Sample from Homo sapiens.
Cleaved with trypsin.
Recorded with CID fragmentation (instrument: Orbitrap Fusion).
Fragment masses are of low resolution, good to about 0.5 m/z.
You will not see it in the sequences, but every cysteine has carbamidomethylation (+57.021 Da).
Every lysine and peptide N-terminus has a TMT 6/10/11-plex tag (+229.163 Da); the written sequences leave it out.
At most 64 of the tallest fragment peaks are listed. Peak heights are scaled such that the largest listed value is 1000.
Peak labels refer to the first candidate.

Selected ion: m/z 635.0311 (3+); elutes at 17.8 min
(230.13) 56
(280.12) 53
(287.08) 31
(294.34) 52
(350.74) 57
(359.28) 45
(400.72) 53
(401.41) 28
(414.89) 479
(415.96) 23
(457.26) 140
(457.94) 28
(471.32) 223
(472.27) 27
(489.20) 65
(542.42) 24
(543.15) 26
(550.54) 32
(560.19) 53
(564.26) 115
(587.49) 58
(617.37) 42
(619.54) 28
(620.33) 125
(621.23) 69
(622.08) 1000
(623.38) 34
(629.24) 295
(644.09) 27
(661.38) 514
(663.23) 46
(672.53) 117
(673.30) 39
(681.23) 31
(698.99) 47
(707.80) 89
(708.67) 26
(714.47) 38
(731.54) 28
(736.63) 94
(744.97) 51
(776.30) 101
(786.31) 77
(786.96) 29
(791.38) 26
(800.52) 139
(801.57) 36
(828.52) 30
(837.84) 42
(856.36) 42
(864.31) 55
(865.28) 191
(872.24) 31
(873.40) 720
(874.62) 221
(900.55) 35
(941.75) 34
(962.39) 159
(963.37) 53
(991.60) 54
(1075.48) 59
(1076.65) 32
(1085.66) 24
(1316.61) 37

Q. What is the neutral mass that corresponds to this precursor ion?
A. 1902.071 Da, where the mass equals 3 times (m/z − 1.00728).

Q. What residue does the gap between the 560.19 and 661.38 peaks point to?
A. They sit 101.19 apart, and that matches threonine (T) (residue mass 101.05).

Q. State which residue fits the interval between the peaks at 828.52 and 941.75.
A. The peaks are 113.23 apart, matching leucine or isoleucine (L/I) with residue mass 113.08.

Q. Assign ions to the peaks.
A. y4 = 489.20 | y5 = 560.19 | y6 = 661.38 | y7 = 776.30 | y8 = 962.39 | y9 = 1075.48 | y11 = 1316.61 | b1 = 587.49 | b2(2+) = 350.74 | b3 = 828.52 | b3(2+) = 414.89 | b4 = 941.75 | b4(2+) = 471.32 | b5(2+) = 564.26 | b6(2+) = 622.08 | b8(2+) = 707.80 | b9(2+) = 736.63 | b11(2+) = 865.28 | y2-17 = 287.08 | a2 or b7(2+) = 672.53 | a3 or b10(2+) = 800.52 | p-18(3+) = 629.24 | y8 M+1 = 963.37 | y9 M+1 = 1076.65

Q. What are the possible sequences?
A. KLQIWDTAGQER (0.95)

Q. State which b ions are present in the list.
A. b1, b2, b3, b4, b5, b6, b8, b9 and b11.

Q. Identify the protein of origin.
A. Ras-related protein Rab-8A (RAB8A, P61006), residues 58 to 69; it is shared, with other genes numbering 19.